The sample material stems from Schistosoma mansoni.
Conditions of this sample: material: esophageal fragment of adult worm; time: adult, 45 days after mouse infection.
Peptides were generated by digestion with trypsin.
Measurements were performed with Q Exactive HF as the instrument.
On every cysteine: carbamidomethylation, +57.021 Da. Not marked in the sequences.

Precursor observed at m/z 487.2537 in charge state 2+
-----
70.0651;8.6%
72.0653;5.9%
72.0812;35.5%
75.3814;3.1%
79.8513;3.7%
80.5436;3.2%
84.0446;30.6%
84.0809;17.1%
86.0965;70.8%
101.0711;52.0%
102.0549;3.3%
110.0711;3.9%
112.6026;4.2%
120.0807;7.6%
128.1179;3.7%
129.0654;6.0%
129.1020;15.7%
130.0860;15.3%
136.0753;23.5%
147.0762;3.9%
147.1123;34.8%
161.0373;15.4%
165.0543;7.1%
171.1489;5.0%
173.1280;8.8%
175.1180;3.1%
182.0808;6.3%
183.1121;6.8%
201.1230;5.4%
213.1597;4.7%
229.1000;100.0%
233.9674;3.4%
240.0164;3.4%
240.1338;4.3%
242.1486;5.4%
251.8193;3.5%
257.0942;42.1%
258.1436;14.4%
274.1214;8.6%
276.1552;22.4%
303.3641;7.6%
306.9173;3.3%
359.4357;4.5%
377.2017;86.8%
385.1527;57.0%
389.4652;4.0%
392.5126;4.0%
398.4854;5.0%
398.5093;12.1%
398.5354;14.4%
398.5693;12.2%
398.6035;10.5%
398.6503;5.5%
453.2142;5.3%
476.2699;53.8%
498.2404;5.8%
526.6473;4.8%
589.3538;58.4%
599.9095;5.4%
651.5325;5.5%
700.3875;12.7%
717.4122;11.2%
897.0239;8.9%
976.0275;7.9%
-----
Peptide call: CIQ(-nh3)LVTEK (confidence 0.50)
Assigned peaks:
72.0812  V immonium
84.0446  E-H2O immonium
84.0809  K-NH3 immonium
86.0965  L/I immonium
102.0549  E immonium
129.1020  y1-H2O
130.0860  y1-NH3
147.1123  y1
173.1280  internal-VT-CO
183.1121  internal-VT-H2O
201.1230  internal-VT
213.1597  internal-LV
258.1436  y2-H2O
274.1214  b2
276.1552  y2
377.2017  y3
385.1527  b3
476.2699  y4
498.2404  b4
589.3538  y5
700.3875  y6